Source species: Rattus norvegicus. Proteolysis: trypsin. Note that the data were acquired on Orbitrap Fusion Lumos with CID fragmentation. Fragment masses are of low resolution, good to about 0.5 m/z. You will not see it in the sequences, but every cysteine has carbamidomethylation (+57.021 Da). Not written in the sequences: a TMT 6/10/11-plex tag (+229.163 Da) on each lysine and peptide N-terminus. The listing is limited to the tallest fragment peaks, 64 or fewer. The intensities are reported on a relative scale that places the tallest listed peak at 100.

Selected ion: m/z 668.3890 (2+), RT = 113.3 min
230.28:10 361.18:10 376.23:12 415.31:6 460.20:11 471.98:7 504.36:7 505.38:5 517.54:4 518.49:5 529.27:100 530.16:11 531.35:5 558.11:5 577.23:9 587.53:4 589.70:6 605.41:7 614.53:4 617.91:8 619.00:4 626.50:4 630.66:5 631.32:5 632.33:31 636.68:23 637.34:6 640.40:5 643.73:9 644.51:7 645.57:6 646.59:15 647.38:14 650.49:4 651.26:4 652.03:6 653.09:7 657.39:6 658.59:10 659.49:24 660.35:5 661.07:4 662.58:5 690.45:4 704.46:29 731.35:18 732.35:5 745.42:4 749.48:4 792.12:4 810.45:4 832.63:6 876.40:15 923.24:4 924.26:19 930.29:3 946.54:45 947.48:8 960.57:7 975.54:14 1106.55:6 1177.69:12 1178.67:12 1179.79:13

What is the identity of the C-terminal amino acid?
The residue is lysine (K).

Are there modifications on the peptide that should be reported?
No, none.

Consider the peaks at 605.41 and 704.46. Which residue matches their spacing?
They sit 99.05 apart, and that matches valine (V) (residue mass 99.07).

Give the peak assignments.
- y1, 376.23
- y3, 504.36
- y4, 605.41
- y5, 704.46
- y7, 876.40
- y8, 975.54
- b1, 361.18
- b2, 460.20
- b4, 632.33
- b5, 731.35
- b8, 960.57
- parent-H2O 2+, 659.49
- b5 isotope, 732.35

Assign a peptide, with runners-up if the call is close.
* MVGDVTGAK | almost certain, 99%

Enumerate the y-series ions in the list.
y1, y3, y4, y5, y7 and y8.

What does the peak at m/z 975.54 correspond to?
m/z 975.54 is assigned as y8, that is, the last 8 residues (VGDVTGAK), charge 1+.

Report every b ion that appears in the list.
b1, b2, b4, b5 and b8.